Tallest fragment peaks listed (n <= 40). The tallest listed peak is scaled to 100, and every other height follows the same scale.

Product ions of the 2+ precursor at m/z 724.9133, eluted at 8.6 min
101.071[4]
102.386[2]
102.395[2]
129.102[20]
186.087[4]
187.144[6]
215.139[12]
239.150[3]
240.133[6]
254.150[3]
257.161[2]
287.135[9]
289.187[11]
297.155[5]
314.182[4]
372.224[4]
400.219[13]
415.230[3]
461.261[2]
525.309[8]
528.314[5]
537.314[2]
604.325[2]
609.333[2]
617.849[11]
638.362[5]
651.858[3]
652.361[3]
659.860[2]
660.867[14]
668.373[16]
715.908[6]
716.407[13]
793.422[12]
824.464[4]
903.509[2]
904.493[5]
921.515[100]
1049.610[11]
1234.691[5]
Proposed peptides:
* ITGQKPSVTYARK: 99%
Elemental formula: C64H109N19O19
Monoisotopic mass: 1447.8147 Da
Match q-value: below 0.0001
Protein's organism: Akkermansia muciniphila
Measured neutral mass: 1447.812 Da
Matched peaks:
- 921.515: y8+
- 129.102: y1-H2O+
- 668.373: y12++
- 400.219: b4+
- 716.407: precursor-NH3++
- 215.139: b2+
- 1049.610: y9+
- 617.849: y11++
- 287.135: TGQ internal
- 525.309: y9++
- 715.908: precursor-H2O++
- 187.144: a2+
- 638.362: y5+
- 1234.691: y11+
- 528.314: b5+
- 904.493: y8-NH3+
- 824.464: y7+
- 314.182: GQK internal
- 186.087: GQ internal
- 101.071: immonium Q
- 372.224: a4+
- 652.361: b12++ iso1
- 415.230: TGQK internal
- 651.858: b12++
- 254.150: b3-H2O+
- 257.161: QK internal
- 903.509: y8-H2O+
- 659.860: y12-NH3++
- 537.314: y4+
- 609.333: y11-NH3++
- 461.261: y8++

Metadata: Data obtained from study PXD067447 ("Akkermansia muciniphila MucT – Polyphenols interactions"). The biological material was derived from Akkermansia muciniphila ATCC BAA-835. Recorded for this sample: strain: MucT (ATCC BAA-835); material: cells; medium: basal medium; treatment: vehicle control; time: 12 h. Proteolytic enzyme: trypsin. Measured on Orbitrap Exploris 480 (HCD).